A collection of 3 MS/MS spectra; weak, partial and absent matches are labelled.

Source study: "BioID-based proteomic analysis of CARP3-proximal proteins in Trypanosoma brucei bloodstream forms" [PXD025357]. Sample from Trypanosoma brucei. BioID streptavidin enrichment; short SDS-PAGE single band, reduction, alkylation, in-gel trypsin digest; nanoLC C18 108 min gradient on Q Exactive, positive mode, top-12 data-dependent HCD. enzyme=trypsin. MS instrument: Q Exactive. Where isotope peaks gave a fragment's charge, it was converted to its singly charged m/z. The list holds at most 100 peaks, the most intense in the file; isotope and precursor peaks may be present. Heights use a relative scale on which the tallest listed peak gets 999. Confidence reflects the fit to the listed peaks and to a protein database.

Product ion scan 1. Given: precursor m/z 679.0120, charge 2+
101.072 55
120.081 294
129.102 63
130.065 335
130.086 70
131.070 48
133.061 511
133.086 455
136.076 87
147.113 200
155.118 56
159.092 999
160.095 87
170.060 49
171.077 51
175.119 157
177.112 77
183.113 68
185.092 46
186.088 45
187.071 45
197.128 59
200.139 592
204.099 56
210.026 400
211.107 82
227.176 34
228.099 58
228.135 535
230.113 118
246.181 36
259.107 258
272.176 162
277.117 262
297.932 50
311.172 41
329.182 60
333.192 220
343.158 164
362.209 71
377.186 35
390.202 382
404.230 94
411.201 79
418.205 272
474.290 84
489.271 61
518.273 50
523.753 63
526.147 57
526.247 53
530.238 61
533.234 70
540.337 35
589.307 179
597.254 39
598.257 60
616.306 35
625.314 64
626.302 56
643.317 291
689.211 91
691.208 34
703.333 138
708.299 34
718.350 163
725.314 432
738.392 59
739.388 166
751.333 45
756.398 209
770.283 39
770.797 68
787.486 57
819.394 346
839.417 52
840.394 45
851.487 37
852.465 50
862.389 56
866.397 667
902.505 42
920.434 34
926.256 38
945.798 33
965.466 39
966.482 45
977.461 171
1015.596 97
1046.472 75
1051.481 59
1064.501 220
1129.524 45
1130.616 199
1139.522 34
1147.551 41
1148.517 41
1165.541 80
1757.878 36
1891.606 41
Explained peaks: none
ID: unidentified

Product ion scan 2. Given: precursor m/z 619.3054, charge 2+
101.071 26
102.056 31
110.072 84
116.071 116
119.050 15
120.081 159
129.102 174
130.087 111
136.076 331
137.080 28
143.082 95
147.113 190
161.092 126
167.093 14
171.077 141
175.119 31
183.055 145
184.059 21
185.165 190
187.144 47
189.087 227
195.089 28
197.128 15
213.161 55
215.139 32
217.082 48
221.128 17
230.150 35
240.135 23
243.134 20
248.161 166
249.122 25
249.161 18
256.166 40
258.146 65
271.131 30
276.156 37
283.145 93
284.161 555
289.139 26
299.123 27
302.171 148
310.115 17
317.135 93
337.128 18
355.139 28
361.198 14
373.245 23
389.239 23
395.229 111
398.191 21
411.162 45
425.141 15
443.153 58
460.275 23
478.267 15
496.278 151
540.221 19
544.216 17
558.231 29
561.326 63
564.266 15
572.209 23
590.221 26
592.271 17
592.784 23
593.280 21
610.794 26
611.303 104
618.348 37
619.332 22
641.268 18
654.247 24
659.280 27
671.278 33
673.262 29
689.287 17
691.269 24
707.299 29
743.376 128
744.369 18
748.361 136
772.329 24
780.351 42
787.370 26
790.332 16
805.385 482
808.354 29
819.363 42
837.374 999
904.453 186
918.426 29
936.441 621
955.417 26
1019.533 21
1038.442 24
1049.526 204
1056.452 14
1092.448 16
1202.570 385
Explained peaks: none
ID: unidentified

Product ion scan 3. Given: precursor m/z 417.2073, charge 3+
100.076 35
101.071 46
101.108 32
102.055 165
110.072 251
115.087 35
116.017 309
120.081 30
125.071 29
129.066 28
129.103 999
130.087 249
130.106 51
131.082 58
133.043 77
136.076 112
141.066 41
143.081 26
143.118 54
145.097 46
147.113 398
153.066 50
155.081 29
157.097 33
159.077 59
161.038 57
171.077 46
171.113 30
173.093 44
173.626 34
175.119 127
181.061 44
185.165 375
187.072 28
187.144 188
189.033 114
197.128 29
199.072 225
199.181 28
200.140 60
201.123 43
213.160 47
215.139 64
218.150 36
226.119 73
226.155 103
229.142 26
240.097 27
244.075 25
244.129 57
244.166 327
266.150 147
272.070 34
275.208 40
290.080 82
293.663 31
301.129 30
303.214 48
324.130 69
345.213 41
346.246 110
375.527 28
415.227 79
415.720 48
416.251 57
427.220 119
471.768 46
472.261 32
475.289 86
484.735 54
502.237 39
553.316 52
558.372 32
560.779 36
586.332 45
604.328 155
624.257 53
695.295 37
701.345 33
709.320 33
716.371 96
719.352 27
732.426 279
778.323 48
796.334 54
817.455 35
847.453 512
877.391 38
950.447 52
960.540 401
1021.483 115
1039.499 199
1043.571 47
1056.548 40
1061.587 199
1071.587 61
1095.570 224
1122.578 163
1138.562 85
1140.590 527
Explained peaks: none
ID: no confident match